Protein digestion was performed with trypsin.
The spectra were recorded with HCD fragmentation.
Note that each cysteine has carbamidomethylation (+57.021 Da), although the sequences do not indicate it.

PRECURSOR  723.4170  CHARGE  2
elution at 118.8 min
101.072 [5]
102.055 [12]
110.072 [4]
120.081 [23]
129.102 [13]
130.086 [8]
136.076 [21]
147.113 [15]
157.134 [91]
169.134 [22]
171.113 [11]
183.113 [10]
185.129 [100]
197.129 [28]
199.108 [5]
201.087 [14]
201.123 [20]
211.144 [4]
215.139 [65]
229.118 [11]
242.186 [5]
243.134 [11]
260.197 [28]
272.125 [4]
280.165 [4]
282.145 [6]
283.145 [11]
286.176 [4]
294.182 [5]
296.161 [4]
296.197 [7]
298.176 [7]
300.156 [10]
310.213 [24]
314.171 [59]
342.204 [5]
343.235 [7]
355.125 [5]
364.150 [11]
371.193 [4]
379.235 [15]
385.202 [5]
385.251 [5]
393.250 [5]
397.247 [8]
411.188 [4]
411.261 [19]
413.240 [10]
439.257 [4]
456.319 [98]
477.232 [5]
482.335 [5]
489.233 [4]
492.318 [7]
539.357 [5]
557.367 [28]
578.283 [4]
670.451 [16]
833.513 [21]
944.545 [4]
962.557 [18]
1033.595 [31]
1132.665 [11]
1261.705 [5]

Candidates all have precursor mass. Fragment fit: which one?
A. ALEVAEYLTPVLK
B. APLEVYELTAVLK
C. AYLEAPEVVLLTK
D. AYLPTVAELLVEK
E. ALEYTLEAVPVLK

A, namely ALEVAEYLTPVLK. b and y ions matched to peaks: 13 for A, 2 for B, 2 for C, 1 for D and 9 for E.

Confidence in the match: 99%
What each peak is: y1 147.11; y2 260.20; y4 456.32; y5 557.37; y6 670.45; y7 833.51; y8 962.56; y9 1033.60; y10 1132.67; y11 1261.71; b2 185.13; b3 314.17; b4 413.24; y1-H2O 129.10; y1-NH3 130.09; y2-H2O 242.19; y5-H2O 539.36; y8-H2O 944.55; b3-H2O 296.16; a2 157.13; a3 286.18; int PV-CO 169.13; int VA 171.11; int PV 197.13; int TP 199.11; int AE 201.09; int EV-CO 201.12; int LT 215.14; int EV 229.12; int LE 243.13; int TPV-H2O 280.17; int EVA-H2O 282.15; int TPV 298.18; int EVA 300.16; int PVL 310.21; int LEV 342.20; int AEY 364.15; int LTPV 411.26; int AEYL 477.23; imm E 102.06; imm Y 136.08